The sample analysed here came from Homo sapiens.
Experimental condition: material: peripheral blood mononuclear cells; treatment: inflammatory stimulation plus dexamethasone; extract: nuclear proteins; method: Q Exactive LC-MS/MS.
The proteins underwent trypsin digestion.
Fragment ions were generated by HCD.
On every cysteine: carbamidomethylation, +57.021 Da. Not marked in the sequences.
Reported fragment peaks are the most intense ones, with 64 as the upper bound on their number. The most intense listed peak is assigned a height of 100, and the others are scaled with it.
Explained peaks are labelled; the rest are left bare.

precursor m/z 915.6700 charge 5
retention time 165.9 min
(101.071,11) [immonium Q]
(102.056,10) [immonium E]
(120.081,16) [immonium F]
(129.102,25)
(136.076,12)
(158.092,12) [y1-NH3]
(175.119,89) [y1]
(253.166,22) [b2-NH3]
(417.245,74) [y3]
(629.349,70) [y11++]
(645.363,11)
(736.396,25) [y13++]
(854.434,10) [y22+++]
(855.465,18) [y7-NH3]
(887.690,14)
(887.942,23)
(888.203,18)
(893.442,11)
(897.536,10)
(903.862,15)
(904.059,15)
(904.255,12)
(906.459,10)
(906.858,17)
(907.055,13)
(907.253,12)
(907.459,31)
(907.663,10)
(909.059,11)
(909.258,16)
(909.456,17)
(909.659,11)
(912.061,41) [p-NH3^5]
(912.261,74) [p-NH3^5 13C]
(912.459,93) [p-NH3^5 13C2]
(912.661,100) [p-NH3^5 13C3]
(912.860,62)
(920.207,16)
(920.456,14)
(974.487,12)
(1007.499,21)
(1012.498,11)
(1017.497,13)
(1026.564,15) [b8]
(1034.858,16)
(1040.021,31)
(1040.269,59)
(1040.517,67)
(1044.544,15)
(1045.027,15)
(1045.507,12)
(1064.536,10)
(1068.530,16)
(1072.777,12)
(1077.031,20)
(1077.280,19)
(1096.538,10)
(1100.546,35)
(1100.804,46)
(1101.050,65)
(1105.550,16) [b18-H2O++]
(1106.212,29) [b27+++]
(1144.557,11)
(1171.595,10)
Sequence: LREKLQEEMLQREEAENTLQSFRQDVDNASLARLDLER picked at isotope +1
Confidence: low
Not ruled out: LREKLQEEMLQ(+0.98)REEAENTLQSFRQDVDNASLARLDLER [very low]
The 1 Da shift has two readings: isotope or deamidation.